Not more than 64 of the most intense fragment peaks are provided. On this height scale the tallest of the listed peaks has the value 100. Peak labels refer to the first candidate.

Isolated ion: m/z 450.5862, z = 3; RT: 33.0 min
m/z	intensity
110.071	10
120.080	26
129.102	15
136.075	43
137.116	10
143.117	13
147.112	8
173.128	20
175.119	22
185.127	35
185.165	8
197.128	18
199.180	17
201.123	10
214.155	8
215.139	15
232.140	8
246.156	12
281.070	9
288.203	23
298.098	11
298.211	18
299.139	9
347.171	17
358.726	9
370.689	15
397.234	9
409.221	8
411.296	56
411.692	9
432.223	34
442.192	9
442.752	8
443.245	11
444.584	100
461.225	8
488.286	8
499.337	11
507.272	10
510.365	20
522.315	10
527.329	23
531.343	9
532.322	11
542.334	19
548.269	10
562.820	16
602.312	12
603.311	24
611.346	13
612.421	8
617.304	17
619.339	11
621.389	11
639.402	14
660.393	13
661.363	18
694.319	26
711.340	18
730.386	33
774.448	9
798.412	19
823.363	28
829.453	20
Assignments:
- precursor-H2O^3, 444.58
- y3, 411.30
- y1, 185.13
- b4-NH3, 432.22
- b7-NH3, 823.36
- F immonium, 120.08
- b6-NH3, 694.32
- y4, 510.37
- y2, 298.21
- b6, 711.34
- b6-H2O^2, 347.17
- y9^2, 562.82
- y5, 639.40
- y10^2, 611.35
- b7-H2O^2, 411.69
- b8-H2O^2, 461.23
Candidates, best first:
  QPGR[+10.0083]FDEVLIR[+10.0083] (high)
Mods: a heavy SILAC label on R4 and a heavy SILAC label on R11; Theoretical neutral mass: 1348.7366 Da; Precursor error: +0.1 ppm; Matched intensity: 40%; Backbone bonds with an ion: 7 of 10; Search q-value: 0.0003; Source protein: Unconventional myosin-Ic (MYO1C, O00159); Position in protein: 633-643; Observed mass: 1348.737 Da; Order not fixed by the main ion series: G3-D6

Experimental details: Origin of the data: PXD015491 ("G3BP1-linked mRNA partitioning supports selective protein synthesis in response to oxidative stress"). This sample is of Homo sapiens origin. Recorded for this sample: strain: PC-3; material: cells; extract: streptavidin pull-down of APEX-biotinylated proteins; silac mix: light empty-vector APEX control and heavy APEX-G3BP1. Cleaved with trypsin. Acquisition details: instrument Orbitrap Fusion Lumos, fragmentation HCD.